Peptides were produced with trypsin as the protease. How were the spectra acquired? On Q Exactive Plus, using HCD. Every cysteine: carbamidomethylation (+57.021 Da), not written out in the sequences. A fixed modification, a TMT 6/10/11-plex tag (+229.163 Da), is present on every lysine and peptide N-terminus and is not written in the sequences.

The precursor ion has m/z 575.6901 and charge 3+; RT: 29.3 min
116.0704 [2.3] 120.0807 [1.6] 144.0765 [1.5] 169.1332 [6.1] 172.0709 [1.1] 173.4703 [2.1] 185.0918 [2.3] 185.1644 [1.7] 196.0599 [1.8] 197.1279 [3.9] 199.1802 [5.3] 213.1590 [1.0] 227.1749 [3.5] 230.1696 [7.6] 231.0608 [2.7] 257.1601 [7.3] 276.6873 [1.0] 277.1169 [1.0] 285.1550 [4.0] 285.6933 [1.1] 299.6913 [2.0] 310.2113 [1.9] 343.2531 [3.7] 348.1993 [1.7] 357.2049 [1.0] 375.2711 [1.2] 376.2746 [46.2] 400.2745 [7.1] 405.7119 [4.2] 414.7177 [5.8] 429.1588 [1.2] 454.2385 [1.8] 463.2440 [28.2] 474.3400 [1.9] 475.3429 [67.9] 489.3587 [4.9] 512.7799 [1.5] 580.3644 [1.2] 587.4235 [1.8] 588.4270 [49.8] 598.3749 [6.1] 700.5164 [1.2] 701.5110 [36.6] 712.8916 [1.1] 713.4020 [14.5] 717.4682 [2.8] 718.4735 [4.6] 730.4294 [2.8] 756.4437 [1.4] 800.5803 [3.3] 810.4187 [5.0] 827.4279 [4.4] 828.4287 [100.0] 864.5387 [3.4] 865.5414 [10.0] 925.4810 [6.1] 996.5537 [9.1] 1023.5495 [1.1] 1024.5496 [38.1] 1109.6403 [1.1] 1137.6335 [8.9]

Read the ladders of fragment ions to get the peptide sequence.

Taking the precursor at m/z 575.6901 with its charge of 3+, we get a neutral mass of 1724.048 Da.

The y series goes from the C-terminus, and its starting value is water plus a proton (19.018):
y1 376.2746: +357.2568 = K(+229.16)
y2 475.3429: +99.0683 = V
y3 588.4270: +113.0841 = L/I
y4 701.5110: +113.0840 = L/I
y5 800.5803: +99.0693 = V
Last y -> MH+ (whole peptide): 924.48 = a stretch that the mass alone does not identify

In the b series, reading runs from the N-terminus and begins at a proton (1.007):
b1 343.2531: +342.2458 = L/I with the terminal +229.16
b2 400.2745: +57.0214 = G
b4 598.3749: +198.1004 = a mass that would fit P + T
b5 713.4020: +115.0271 = D
b6 828.4287: +115.0267 = D
b7 925.4810: +97.0523 = P
b8 1024.5496: +99.0686 = V
b9 1137.6335: +113.0839 = L/I
The whole peptide (MH+ - H2O) lies 569.41 above the last b ion, matching a stretch that the mass alone does not identify

Sequence with mass gaps: LG<gap 198.1004>DDPVLLVK. Any L could be I.

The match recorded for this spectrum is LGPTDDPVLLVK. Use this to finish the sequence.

198.1004: PT, 198.100 by calculation
Total: 1724.049 Da calculated, 1724.048 Da from the precursor.

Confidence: secure
Fragment ions: y1 = 376.2746, y2 = 475.3429, y3 = 588.4270, y4 = 701.5110, y5 = 800.5803, b1 = 343.2531, b2 = 400.2745, b4 = 598.3749, b5 = 713.4020, b6 = 828.4287, b7 = 925.4810, b8 = 1024.5496, b9 = 1137.6335, b4-H2O = 580.3644, b6-H2O = 810.4187, a8 = 996.5537, a9 = 1109.6403, internal PV-CO = 169.1332, internal VL-CO = 185.1644, internal PV = 197.1279, internal LL-CO = 199.1802, internal VL = 213.1590, internal LL = 227.1749, internal DD = 231.0608, internal PVL = 310.2113, internal PTDD = 429.1588, whole tag = 230.1696